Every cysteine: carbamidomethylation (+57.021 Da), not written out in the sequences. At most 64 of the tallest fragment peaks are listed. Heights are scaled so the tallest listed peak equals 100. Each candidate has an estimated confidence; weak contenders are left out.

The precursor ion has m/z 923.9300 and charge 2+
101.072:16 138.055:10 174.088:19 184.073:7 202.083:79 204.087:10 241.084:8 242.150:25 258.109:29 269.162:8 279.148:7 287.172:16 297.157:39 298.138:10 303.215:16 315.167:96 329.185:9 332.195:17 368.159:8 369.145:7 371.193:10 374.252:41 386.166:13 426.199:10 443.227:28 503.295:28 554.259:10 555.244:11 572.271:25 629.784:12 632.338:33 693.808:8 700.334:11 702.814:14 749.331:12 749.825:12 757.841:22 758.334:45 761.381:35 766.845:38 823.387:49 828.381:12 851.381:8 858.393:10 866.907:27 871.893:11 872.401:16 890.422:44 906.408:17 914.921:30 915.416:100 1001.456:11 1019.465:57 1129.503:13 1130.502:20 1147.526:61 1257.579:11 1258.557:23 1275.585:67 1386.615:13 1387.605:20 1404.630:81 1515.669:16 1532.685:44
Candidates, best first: {"NSLQEQQEEEEEARK": "99%"}
Molecular formula: C73H119N23O33; Calculated monoisotopic mass: 1845.8341 Da; Error: +6.2 ppm; Share of listed intensity explained: 91%; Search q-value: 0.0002; Protein's organism: Homo sapiens; Neutral mass: 1845.845 Da; Residues whose order the peaks leave open: R14-K15
Peak labels: 915.416 [precursor-NH3^2], 315.167 [b3], 1404.630 [y11], 202.083 [b2], 1275.585 [y10], 1147.526 [y9], 1019.465 [y8], 823.387 [y13^2], 758.334 [y12-NH3^2], 890.422 [y7], 1532.685 [y12], 374.252 [y3], 297.157 [b3-H2O], 766.845 [y12^2], 761.381 [y6], 632.338 [y5], 914.921 [precursor-H2O^2], 258.109 [internal-QE], 503.295 [y4], 443.227 [b4], 866.907 [y14^2], 242.150 [internal-LQ], 572.271 [b5], 1258.557 [y10-NH3], 757.841 [y12-H2O^2], 1387.605 [y11-NH3], 1130.502 [y9-NH3], 174.088 [a2], 303.215 [y2], 1515.669 [y12-NH3], 101.072 [Imm-Q], 287.172 [a3], 702.814 [y11^2], 1386.615 [y11-H2O], 386.166 [internal-QEQ], 1129.503 [y9-H2O], 629.784 [y10-NH3^2], 828.381 [b7], 555.244 [b5-NH3], 1257.579 [y10-H2O], 1001.456 [y8-H2O], 700.334 [b6], 298.138 [b3-NH3], 371.193 [internal-LQE], 858.393 [y14-NH3^2], 554.259 [b5-H2O], 426.199 [b4-NH3], 329.185 [internal-SLQ], 693.808 [y11-H2O^2], 368.159 [internal-QEQ-H2O], 184.073 [b2-H2O]

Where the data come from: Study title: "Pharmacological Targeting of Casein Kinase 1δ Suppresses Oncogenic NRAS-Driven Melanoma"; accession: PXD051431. Sample: Homo sapiens. The study asks how oncogenic NRAS Q61 mutants are stabilised in melanoma and identifies CK1δ and the deubiquitinase USP46 as regulators. Tandem affinity purification coupled to mass spectrometry was used to find interactors of FLAG-S-tagged NRAS Q61R and USP46, compared with an empty vector control, in melanoma cells. The sample: strain: SK-MEL-103; material: cells; treatment: bait: FLAG-S-NRAS Q61R; extract: tandem affinity purification (anti-FLAG then S-protein). Protein cleavage by trypsin. Fragmentation by HCD; spectra measured on Q Exactive.